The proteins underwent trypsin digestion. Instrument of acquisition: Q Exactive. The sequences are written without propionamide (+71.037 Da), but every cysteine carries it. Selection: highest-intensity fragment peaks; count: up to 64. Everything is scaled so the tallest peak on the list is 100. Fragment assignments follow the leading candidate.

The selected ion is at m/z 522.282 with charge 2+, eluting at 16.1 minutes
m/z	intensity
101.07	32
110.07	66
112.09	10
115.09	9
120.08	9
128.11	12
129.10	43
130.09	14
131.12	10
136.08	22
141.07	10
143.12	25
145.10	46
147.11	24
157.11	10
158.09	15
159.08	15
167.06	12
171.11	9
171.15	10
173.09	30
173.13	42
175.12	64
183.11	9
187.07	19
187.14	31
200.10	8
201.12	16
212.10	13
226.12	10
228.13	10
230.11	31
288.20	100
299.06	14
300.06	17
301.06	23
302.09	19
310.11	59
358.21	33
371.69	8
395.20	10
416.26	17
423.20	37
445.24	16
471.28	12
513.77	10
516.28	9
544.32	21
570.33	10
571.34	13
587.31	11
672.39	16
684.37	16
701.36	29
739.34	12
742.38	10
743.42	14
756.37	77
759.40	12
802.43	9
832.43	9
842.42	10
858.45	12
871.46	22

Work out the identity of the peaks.
m/z 129.10: y1-H2O
m/z 130.09: y1-NH3
m/z 145.10: a2
m/z 147.11: y1
m/z 173.09: b2
m/z 212.10: b3-H2O
m/z 230.11: b3
m/z 358.21: y3
m/z 445.24: y4
m/z 513.77: parent-NH3²⁺
m/z 516.28: y5
m/z 587.31: y6
m/z 701.36: y7
m/z 871.46: y9

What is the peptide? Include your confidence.
TAGINAASPNK
Match confidence: 99%